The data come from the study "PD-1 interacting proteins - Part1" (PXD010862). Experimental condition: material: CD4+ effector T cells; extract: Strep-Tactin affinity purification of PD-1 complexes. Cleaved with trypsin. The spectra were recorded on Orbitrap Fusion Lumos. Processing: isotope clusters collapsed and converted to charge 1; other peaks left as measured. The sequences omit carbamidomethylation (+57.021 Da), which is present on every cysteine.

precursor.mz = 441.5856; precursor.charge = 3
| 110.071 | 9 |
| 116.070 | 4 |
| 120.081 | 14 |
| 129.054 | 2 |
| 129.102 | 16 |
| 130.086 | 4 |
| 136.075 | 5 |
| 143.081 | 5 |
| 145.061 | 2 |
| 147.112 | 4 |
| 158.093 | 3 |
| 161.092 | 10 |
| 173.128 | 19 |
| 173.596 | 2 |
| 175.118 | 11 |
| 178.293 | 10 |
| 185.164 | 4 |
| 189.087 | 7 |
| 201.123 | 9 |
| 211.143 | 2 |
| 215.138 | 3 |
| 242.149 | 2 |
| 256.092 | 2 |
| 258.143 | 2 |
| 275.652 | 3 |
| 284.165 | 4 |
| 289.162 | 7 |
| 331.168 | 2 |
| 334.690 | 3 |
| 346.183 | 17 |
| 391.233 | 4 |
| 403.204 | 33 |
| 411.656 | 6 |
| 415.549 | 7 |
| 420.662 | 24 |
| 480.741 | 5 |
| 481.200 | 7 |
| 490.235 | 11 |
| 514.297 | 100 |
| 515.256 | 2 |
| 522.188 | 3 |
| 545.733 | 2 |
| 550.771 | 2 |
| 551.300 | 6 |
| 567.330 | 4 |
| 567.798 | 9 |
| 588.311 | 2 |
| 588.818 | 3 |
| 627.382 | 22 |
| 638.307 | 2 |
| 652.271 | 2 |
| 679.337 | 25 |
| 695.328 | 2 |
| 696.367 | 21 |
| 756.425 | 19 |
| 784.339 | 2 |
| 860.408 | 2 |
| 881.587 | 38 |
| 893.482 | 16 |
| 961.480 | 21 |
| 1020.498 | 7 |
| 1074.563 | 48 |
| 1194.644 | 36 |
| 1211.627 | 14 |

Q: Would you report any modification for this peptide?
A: No.

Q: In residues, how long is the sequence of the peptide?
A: Residue count: 11.

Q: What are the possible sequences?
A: KSTIHELPLER (very high, 99%)

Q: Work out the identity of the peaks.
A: 110.07 H immonium; 158.09 y1-NH3; 175.12 y1; 275.65 b5-NH3²⁺; 284.17 b5²⁺; 514.30 y4; 567.33 b5; 588.82 y10-H2O²⁺; 627.38 y5; 679.34 b6-NH3; 696.37 b6; 756.43 y6; 893.48 y7; 1194.64 y10